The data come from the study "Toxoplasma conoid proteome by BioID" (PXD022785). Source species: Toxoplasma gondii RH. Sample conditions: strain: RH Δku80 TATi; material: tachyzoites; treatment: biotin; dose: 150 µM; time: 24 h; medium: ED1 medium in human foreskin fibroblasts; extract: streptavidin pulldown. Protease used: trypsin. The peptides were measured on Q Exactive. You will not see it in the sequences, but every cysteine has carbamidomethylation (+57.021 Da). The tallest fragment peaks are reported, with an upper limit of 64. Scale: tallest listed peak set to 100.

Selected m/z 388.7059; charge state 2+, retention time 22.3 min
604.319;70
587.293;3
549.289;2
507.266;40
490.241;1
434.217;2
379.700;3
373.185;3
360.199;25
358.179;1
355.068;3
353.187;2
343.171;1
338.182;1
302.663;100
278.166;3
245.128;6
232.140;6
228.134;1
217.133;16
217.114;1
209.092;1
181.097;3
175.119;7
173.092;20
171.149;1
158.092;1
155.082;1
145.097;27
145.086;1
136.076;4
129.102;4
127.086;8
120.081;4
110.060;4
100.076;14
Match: ATPFQGR - high, 99%
Modified residues: none
Matched intensity: 86%
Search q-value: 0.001
Protein's organism: Toxoplasma gondii
Assignments:
m/z 120.08: imm(F)
m/z 145.10: a2
m/z 155.08: b2-H2O
m/z 158.09: y1-NH3
m/z 173.09: b2
m/z 175.12: y1
m/z 217.13: internal-PF-CO
m/z 232.14: y2
m/z 245.13: internal-PF
m/z 302.66: y5++
m/z 343.17: y3-NH3
m/z 353.19: y6++
m/z 360.20: y3
m/z 373.19: internal-PFQ
m/z 379.70: precursor-H2O++
m/z 490.24: y4-NH3
m/z 507.27: y4
m/z 587.29: y5-NH3
m/z 604.32: y5